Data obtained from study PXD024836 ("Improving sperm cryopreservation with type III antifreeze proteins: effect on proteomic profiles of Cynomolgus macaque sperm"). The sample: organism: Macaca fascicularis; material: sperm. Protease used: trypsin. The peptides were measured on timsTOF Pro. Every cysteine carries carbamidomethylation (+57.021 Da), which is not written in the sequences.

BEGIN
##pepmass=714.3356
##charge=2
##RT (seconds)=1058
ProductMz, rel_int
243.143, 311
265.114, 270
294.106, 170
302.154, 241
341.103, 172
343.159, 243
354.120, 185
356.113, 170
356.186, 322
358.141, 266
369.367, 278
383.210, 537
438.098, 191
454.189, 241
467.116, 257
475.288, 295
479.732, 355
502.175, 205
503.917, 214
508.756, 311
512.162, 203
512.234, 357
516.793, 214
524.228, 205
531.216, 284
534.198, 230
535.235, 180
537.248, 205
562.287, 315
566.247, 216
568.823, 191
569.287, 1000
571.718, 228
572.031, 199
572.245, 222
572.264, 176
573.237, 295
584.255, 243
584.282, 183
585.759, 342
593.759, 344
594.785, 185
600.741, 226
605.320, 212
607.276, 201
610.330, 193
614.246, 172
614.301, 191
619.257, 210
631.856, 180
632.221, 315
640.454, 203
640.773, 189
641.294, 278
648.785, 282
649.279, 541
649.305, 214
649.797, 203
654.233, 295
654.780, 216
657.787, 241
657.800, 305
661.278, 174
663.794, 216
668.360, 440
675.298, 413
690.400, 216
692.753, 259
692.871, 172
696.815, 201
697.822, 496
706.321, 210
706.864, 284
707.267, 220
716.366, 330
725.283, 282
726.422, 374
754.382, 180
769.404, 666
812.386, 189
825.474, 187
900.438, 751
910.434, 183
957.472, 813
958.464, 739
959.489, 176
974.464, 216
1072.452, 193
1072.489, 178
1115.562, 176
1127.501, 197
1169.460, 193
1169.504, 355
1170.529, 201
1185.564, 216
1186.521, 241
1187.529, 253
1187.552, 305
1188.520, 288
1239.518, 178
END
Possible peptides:
  LQNDGMTVWHAR [99%]
Modified residues: none
Formula: C61H94N20O18S
Precursor mass error: -14.6 ppm
Bond coverage: 9 of 11
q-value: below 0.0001
Stretches of unproven order: H10-R12
Identified fragments:
* 356.186 = b_3
* 383.210 = y_3
* 454.189 = b_4-17
* 569.287 = y_4
* 593.759 = y_10^2+
* 648.785 = y_11-18^2+
* 649.279 = y_11-17^2+
* 657.800 = y_11^2+
* 668.360 = y_5
* 769.404 = y_6
* 900.438 = y_7
* 957.472 = y_8
* 1072.489 = y_9
* 1169.504 = y_10-17
* 1186.521 = y_10
* 1187.529 = y_10 isotope